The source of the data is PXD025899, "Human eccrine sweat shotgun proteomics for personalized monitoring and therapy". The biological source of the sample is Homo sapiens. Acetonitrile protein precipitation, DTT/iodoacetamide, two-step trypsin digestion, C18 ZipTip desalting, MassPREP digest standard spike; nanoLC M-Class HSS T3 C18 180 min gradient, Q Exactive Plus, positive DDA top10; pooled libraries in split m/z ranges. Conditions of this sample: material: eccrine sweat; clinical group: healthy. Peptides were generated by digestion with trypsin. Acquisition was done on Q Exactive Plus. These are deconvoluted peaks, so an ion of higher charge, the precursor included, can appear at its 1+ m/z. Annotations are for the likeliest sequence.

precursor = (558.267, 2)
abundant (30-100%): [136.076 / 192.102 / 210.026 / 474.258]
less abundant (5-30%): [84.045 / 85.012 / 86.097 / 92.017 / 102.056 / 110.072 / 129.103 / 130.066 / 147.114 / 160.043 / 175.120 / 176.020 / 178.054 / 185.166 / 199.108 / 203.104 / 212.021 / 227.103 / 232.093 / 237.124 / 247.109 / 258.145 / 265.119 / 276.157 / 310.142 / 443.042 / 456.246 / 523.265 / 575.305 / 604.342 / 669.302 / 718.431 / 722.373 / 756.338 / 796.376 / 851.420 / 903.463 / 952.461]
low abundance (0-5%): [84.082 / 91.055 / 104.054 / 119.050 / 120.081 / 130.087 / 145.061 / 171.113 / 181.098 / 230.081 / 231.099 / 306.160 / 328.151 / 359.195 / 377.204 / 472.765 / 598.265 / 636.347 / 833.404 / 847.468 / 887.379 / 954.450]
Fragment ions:
147.114  y1 +K
276.157  y2 +E
377.204  y3 +T
474.258  y4 +P
575.305  y5 +T
722.373  y6 +F
851.420  y7 +E
952.461  y8 +T
265.119  b2 +YT
129.103  y1-H2O
130.087  y1-NH3
258.145  y2-H2O
359.195  y3-H2O
456.246  y4-H2O
833.404  y7-H2O
247.109  b2-H2O
237.124  a2
171.113  int TP-CO
181.098  int TP-H2O
199.108  int TP
203.104  int TE-CO
231.099  int TE
310.142  int PTE-H2O
328.151  int PTE
84.045  imm. E-H2O
84.082  imm. K-NH3
102.056  imm. E
120.081  imm. F
136.076  imm. Y
Candidates, best first:
  YTEFTPTEK (secure, 99%)
Mods: none | Chemical formula: C51H74N10O18 | Calculated mass: 1114.5183 Da | Backbone bonds with an ion: 8 of 8 | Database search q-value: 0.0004 | Taxon: Homo sapiens | Specificity: one end was not made by the enzyme | Order not shown by the fragments: none